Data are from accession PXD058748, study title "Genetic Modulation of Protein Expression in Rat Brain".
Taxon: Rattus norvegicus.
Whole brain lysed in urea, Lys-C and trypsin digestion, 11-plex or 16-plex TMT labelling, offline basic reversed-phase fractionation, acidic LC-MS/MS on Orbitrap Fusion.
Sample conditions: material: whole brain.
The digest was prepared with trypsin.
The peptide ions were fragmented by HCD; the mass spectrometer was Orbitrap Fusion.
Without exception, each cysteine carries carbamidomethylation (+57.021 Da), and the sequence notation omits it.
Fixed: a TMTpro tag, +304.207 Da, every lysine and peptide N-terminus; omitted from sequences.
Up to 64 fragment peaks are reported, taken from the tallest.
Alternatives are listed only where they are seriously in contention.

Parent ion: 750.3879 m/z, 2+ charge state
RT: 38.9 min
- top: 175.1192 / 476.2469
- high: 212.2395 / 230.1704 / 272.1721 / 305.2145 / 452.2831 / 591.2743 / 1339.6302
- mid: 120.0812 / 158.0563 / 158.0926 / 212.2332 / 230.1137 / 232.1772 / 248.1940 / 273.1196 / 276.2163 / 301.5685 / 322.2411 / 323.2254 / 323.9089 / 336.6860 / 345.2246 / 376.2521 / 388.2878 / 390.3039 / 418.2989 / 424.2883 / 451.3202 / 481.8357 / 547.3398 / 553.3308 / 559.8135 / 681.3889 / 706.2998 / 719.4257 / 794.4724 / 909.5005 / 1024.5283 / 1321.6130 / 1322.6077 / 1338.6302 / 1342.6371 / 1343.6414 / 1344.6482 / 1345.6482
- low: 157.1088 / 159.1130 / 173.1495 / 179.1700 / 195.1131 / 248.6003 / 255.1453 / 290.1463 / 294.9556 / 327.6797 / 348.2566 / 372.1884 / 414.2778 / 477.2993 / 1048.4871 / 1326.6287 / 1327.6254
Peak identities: 175.1192 is y1 +R, 290.1463 is y2 +D, 476.2469 is y4 +SV, 591.2743 is y5 +D, 706.2998 is y6 +D, 1048.4871 is y9 +TQL, 452.2831 is b1 +F, 553.3308 is b2 +T, 681.3889 is b3 +Q, 794.4724 is b4 +L, 909.5005 is b5 +D, 1024.5283 is b6 +D, 157.1088 is y1-H2O, 158.0926 is y1-NH3, 273.1196 is y2-NH3, 372.1884 is y3-NH3, 424.2883 is a1, 230.1137 is int. TQ, 120.0812 is Imm-F, 305.2145 is tag ion
Best candidate: FTQLDDSVDR - 99%
Molecular formula: C58[13C]7H103N15[15N]2O23
Theoretical neutral mass: 1498.7588 Da
Precursor mass error: +1.6 ppm
Intensity explained: 49%
From protein: Nitric oxide synthase-interacting protein (Nosip, A0A8I5ZL30)
Protein positions: 229-238
Organism: Rattus norvegicus
Neutral mass: 1498.761 Da
Order not fixed by the main ion series: S7-V8